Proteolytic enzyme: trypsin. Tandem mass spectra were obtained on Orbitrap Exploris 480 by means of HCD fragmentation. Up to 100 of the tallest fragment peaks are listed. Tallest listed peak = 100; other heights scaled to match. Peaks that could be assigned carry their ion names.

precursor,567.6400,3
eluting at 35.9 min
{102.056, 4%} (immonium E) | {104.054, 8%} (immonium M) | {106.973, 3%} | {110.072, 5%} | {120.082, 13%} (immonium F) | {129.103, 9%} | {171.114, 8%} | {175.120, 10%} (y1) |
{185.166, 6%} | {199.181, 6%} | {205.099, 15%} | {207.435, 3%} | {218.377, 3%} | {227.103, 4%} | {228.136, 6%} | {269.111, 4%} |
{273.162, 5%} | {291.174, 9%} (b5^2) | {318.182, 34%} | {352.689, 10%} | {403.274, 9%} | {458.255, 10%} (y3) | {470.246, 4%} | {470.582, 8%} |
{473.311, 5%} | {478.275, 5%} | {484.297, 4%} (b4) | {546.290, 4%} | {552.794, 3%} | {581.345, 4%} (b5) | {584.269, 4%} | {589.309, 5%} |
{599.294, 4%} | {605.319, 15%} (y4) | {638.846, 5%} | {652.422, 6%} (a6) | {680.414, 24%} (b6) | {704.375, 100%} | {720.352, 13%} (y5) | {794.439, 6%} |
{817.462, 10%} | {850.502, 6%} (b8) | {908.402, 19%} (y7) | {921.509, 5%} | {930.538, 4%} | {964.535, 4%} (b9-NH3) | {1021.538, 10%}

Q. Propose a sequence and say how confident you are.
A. {"VRVEPVLGMDFPWR": 0.99}

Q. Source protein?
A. 23S rRNA (Uracil(1939)-C(5))-methyltransferase RlmD (DEACI_2851, A0A8S0X6B6), residues 302 to 315.

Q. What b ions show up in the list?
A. b4, b5, b6 and b8.